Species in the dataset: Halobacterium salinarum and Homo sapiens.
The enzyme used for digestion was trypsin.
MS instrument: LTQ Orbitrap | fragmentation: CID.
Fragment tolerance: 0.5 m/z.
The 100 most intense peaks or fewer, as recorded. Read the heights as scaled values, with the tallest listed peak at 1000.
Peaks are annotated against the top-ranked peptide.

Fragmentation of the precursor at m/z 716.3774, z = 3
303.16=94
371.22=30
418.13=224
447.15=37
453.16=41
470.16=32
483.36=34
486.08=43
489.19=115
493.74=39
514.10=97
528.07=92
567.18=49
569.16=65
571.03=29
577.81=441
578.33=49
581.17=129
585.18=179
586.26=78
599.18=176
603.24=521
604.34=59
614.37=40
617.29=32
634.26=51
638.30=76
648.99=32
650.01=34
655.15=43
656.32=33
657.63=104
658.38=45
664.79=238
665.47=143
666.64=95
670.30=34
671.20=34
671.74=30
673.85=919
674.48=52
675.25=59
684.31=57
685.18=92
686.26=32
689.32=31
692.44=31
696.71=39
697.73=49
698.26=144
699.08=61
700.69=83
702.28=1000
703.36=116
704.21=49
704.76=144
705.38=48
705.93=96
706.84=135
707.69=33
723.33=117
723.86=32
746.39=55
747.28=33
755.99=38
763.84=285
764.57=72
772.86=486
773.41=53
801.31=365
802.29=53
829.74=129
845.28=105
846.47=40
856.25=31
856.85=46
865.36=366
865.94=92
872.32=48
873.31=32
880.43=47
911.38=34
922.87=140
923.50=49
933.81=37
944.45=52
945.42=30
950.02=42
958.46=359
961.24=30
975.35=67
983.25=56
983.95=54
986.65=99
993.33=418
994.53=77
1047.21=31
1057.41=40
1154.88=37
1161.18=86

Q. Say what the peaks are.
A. y3 303.16 | y4 418.13 | y5 489.19 | b5 514.10 | y12++ 577.81 | b12++ 581.17 | y6-H2O 585.18 | y6 603.24 | y6 isotope 604.34 | y13++ 634.26 | b13++ 638.30 | b14-H2O++ 664.79 | b14++ 673.85 | y7-H2O 684.31 | y14++ or y7-NH3 685.18 | y7 702.28 | y7 isotope 703.36 | b15++ 723.33 | b16-H2O++ 763.84 | b16++ 772.86 | y8 801.31 | y8 isotope 802.29 | b17++ 829.74 | b18++ 865.36 | y9 872.32 | y9 isotope 873.31 | b9 880.43 | b19++ 922.87 | b20++ 958.46 | b10 993.33 | y11 1057.41

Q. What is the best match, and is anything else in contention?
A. GLTLEGHATLPANAVVNADAGR
How sure: almost certain

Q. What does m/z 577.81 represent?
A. That peak, m/z 577.81, is y12++: the last 12 residues (PANAVVNADAGR), charge 2+.

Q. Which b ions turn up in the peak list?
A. b5, b9, b10, b12, b13, b14, b15, b16, b17, b18, b19 and b20.

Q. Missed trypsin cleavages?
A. None were missed.